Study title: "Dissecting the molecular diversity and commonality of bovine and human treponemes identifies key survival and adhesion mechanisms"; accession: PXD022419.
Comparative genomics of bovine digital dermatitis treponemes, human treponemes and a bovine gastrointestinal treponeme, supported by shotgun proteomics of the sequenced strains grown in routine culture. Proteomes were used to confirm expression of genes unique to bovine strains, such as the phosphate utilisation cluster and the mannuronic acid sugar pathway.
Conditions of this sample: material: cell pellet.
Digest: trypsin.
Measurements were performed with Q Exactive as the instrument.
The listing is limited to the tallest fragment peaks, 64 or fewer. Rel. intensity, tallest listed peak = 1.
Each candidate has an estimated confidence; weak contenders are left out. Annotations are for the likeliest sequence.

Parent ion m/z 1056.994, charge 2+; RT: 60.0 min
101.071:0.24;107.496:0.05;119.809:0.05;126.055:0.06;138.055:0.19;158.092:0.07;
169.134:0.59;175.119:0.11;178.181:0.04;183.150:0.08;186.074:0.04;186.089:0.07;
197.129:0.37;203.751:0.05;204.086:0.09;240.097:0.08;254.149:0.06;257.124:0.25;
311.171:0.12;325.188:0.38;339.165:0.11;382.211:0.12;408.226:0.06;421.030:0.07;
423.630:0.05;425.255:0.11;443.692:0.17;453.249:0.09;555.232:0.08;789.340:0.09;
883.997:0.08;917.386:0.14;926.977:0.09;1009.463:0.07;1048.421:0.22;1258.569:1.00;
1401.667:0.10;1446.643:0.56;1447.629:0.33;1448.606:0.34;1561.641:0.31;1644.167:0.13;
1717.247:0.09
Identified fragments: y10 (1258.569); a2 (169.134); y12 (1446.643); b3 (325.188); b2 (197.129); y13 (1561.641); QGA internal (257.124); imm(Q) (101.071); y8 (1048.421); y7 (917.386); b4 (382.211); y1 (175.119); b5 (453.249); y6 (789.340); y4 (555.232); QG internal (186.089); y1-NH3 (158.092)
Suggested sequence: PVQGAVDGMPIMQAYC(cam)YGR
Posterior probability: 0.99
Mods: carbamidomethylation on C16
Monoisotopic mass: 2111.9591 Da
Bond coverage: 12 of 18
Observed mass: 2111.973 Da